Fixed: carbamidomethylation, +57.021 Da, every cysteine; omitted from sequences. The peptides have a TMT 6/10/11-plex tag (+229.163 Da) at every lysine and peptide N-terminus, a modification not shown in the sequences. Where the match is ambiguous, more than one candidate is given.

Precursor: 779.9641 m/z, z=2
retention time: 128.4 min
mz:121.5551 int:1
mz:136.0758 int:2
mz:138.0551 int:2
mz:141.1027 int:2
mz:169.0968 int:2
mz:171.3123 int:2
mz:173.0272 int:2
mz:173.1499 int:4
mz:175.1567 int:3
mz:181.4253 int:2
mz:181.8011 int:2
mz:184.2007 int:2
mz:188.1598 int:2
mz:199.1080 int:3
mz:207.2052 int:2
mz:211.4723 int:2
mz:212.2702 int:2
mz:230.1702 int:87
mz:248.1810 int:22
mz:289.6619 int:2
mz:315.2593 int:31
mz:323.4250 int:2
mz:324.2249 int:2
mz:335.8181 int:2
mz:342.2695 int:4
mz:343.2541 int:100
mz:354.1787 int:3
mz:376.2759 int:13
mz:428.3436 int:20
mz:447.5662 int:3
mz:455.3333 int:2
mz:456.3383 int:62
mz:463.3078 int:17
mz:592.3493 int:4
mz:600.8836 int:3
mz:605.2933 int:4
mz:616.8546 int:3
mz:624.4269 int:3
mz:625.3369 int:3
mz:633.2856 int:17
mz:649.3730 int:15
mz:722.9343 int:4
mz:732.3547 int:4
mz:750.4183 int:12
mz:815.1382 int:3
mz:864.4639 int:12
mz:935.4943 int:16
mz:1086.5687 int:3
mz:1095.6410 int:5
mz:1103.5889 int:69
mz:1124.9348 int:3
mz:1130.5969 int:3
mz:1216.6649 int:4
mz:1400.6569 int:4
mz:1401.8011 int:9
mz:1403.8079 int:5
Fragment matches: 376.2759 -> y1+; 463.3078 -> y2+; 592.3493 -> y3+; 649.3730 -> y4+; 750.4183 -> y5+; 864.4639 -> y6+; 935.4943 -> y7+; 1103.5889 -> y9+; 1216.6649 -> y10+; 343.2541 -> b1+; 456.3383 -> b2+; 624.4269 -> b4+; 1086.5687 -> y9-NH3+; 315.2593 -> a1+; 428.3436 -> a2+; 141.1027 -> internal-PA-CO; 169.0968 -> internal-PA; 354.1787 -> internal-PAAN; 230.1702 -> intact tag
Suggested sequence: LIPAANTGESK - very strong
Formula: C63[13C]8H121N15[15N]2O21; Precursor error: +0.3 ppm; Specificity: one end was not made by the enzyme

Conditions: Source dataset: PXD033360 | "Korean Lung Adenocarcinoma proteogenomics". The sample material stems from Homo sapiens. Experimental condition: material: lung tissue; clinical group: never-smoker lung adenocarcinoma without EGFR or ALK alteration; extract: tryptic peptides, high-pH reversed-phase fraction, global proteome; fraction: 12. Cleaved with trypsin. Mass spectrometer Q Exactive, fragmentation HCD.